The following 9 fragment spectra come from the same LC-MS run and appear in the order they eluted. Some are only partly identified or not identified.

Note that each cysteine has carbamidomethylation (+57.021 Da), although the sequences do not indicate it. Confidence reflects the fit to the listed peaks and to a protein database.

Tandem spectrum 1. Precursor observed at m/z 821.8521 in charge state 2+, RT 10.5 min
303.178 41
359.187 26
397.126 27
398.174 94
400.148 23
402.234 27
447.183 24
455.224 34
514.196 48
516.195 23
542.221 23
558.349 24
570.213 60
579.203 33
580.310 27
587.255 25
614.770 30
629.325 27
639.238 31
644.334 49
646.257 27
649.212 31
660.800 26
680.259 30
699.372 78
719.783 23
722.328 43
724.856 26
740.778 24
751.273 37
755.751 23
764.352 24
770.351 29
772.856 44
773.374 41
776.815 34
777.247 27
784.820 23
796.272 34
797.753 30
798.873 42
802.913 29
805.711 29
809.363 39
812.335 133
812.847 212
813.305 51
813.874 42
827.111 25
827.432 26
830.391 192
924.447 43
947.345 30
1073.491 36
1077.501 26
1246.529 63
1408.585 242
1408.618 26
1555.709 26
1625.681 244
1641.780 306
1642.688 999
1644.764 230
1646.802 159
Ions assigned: b3 = 398.174, y4 = 402.234, a5 = 542.221, b5 = 570.213, y7 = 644.334, y8 = 773.374, b7-NH3 = 796.272, prec-H2O++ = 812.847, b7 = 813.305, y9 = 830.391, y11 = 1073.491, y14 = 1408.585, prec = 1642.688
Likeliest peptide: SFYDGNEGENGASAPK
Confidence in the match: 0.90
Modified residues: none
Bond coverage: 7 of 15
Measured neutral mass: 1641.690 Da

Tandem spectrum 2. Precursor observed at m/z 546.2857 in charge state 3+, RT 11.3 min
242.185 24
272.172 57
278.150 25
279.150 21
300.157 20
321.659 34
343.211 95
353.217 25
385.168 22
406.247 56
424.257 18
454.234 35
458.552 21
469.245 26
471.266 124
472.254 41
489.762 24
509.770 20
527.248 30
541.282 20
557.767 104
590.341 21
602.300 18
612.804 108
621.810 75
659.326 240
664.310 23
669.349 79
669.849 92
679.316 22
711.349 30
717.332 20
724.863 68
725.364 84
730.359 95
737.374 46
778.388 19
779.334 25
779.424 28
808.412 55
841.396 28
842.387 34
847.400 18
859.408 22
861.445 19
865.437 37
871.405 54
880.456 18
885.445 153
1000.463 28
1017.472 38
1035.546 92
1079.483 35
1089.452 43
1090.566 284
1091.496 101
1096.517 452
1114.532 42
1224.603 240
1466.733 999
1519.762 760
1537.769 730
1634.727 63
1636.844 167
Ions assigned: nothing assigned
Likeliest peptide: not identified
Measured neutral mass: 1635.835 Da

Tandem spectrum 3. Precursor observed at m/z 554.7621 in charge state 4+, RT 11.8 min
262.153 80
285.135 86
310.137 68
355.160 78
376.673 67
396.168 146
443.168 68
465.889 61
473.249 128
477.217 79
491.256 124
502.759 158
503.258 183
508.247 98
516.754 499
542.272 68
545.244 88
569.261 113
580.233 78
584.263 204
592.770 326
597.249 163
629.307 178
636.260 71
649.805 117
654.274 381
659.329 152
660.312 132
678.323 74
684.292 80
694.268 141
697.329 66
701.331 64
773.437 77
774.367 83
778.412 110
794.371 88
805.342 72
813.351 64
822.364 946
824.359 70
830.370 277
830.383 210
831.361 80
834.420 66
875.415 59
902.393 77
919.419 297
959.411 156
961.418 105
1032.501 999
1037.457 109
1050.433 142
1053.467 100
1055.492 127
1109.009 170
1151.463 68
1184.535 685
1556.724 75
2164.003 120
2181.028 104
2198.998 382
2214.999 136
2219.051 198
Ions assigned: y2 = 262.153, PQE internal = 355.160, b4-NH3 = 443.168, y4 = 473.249, b10-NH3++ = 508.247, b10++ = 516.754, a5 = 569.261, b5-NH3 = 580.233, y10-NH3++ = 584.263, y10++ = 592.770, b5 = 597.249, b12++ = 629.307, b6-H2O = 636.260, b6 = 654.274, y5 = 659.329, a8 = 794.371, b8-NH3 = 805.342, y7-NH3 = 813.351, b8 = 822.364, y7 = 830.383, b9-NH3 = 902.393, b9 = 919.419, b10 = 1032.501, y10 = 1184.535
Likeliest peptide: KGCNHGPAPIPQEGNWT(-18.01)QSR
Confidence in the match: 0.60
Alternatives: KGCNHGPAPIPQEGNWTQS(-18.01)R [0.10]; something else [0.30]
Positional isomers that this scan does not fully resolve.
Measured neutral mass: 2215.019 Da

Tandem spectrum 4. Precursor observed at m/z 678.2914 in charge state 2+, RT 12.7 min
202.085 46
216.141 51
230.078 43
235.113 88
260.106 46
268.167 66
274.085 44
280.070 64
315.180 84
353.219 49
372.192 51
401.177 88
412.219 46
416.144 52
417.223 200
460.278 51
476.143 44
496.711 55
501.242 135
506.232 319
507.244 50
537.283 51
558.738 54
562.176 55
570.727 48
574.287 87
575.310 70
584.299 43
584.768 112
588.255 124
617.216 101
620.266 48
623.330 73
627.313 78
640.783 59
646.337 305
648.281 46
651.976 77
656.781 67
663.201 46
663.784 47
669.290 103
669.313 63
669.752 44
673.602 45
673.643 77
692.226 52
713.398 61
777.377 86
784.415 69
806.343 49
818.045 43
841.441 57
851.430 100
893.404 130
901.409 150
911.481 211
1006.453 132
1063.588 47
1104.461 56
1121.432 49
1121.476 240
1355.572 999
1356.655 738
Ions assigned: y4 = 460.278, b5-NH3 = 562.176, y5 = 575.310, y11-NH3++ = 588.255, y6 = 646.337, prec-H2O++ = 669.290, b6-H2O = 692.226, y7 = 777.377, y9 = 1006.453, y10-NH3 = 1104.461, y10 = 1121.476, prec = 1355.572
Likeliest peptide: YAN(+0.98)NDMADLEAK
Confidence in the match: 0.98
Modified residues: deamidation on N3
Bond coverage: 6 of 11
Measured neutral mass: 1354.568 Da

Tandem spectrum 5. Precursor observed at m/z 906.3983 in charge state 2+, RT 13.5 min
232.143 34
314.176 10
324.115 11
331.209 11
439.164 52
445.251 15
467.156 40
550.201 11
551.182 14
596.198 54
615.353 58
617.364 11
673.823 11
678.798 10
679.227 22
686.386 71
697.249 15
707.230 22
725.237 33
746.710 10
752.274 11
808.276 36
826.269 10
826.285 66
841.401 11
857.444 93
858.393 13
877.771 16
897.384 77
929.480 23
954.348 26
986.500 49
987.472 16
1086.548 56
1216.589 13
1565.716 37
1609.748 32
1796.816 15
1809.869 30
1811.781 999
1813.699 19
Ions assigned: y2 = 232.143, y3 = 331.209, a4 = 439.164, y4 = 445.251, b4 = 467.156, b5 = 596.198, y6 = 615.353, y7 = 686.386, a6 = 697.249, b6-H2O = 707.230, b6 = 725.237, b7-H2O = 808.276, b7 = 826.285, y9-NH3 = 841.401, prec-H2O++ = 897.384, y10 = 929.480, b9 = 954.348, y11 = 986.500, y13 = 1216.589, y16 = 1565.716, prec = 1811.781
Likeliest peptide: MDGYEETGAGN(+0.98)AGLNVGR
Confidence in the match: 0.95
Modified residues: deamidation on N11
Bond coverage: 12 of 17
Measured neutral mass: 1810.782 Da

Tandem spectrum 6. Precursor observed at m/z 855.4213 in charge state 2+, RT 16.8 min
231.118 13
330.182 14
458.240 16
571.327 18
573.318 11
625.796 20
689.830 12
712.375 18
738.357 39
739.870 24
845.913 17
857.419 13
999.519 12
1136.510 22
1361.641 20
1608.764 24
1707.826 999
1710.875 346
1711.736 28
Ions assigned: b2 = 231.118, b3 = 330.182, b4 = 458.240, b5 = 571.327, y9 = 1136.510
Likeliest peptide: VMVQIFHDGNEVYR selected as M+3
Confidence in the match: 0.80
Alternatives: something else [0.20]
Measured neutral mass: 1708.828 Da (M+3 peak)

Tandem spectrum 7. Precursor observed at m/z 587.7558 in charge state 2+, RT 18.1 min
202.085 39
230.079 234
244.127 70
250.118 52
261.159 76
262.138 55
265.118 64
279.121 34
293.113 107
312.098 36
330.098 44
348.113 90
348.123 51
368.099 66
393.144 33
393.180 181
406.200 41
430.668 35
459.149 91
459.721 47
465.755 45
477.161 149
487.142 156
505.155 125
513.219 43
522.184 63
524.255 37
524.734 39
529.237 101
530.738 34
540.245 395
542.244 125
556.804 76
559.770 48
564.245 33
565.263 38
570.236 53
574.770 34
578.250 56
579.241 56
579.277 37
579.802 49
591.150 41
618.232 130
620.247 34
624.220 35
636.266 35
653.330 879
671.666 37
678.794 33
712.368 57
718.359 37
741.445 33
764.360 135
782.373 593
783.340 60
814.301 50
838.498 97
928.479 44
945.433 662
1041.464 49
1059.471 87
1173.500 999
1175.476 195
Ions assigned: a2 = 202.085, b2 = 230.079, y2-H2O = 244.127, LF internal = 261.159, y2 = 262.138, YE-CO internal = 265.118, YE internal = 293.113, b3 = 393.144, y3 = 393.180, YEL internal = 406.200, b4-NH3 = 505.155, b4 = 522.184, y8++ = 530.738, y4 = 540.245, prec-NH3++ = 579.241, b5-NH3 = 618.232, y5 = 653.330, y6-H2O = 764.360, y6 = 782.373, y7 = 945.433
Likeliest peptide: NN(+0.98)YELFMDK
Confidence in the match: 0.70
Alternatives: N(+0.98)NYELFMDK [0.30]
Positional isomers that this scan does not fully resolve.
Measured neutral mass: 1173.497 Da

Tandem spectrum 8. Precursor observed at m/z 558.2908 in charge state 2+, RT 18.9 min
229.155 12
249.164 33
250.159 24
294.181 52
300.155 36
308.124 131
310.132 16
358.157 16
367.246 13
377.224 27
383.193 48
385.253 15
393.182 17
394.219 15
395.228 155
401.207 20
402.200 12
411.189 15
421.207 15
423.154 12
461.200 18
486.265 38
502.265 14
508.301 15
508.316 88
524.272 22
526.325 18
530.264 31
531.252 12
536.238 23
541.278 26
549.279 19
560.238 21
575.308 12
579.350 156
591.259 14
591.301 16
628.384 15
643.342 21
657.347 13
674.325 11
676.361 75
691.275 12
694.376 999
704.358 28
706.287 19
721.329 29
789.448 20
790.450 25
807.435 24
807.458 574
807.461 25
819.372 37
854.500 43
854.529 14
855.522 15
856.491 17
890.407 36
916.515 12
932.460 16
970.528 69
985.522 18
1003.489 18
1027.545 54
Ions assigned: y2 = 294.181, IDA internal = 300.155, b3 = 308.124, y3 = 395.228, b4 = 421.207, y4 = 508.316, b5 = 536.238, prec-NH3++ = 549.279, y5 = 579.350, y6-H2O = 676.361, y6 = 694.376, y7-H2O = 789.448, y7-H2O M+1 = 790.450, y7 = 807.461, y8 = 970.528, y9 = 1027.545
Likeliest peptide: SGYIDALTFK selected as M+1
Confidence in the match: 0.99
Modified residues: none
Bond coverage: 8 of 9
Measured neutral mass: 1114.567 Da (M+1 peak)

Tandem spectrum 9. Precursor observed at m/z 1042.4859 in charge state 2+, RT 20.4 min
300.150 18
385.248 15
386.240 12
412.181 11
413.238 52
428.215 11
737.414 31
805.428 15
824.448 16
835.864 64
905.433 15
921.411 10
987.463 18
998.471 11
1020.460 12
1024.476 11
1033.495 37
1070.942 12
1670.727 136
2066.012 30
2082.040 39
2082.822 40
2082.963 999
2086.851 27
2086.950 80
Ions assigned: b3 = 300.150, b4 = 413.238, b7 = 737.414, b8 = 824.448, y14++ = 835.864, y14 = 1670.727, prec = 2082.963
Likeliest peptide: LEGIPNLSFYCTGGHFDR selected as M+1
Confidence in the match: 0.60
Alternatives: something else [0.40]
Measured neutral mass: 2082.957 Da (M+1 peak)

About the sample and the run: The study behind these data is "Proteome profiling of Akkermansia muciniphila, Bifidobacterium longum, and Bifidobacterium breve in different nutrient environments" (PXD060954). In terms of species, the sample is from Akkermansia muciniphila ATCC BAA-835. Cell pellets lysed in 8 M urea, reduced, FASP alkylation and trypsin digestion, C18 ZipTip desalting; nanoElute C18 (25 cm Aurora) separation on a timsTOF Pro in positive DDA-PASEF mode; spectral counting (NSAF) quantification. Proteolysis was carried out with trypsin. Measured on timsTOF Pro.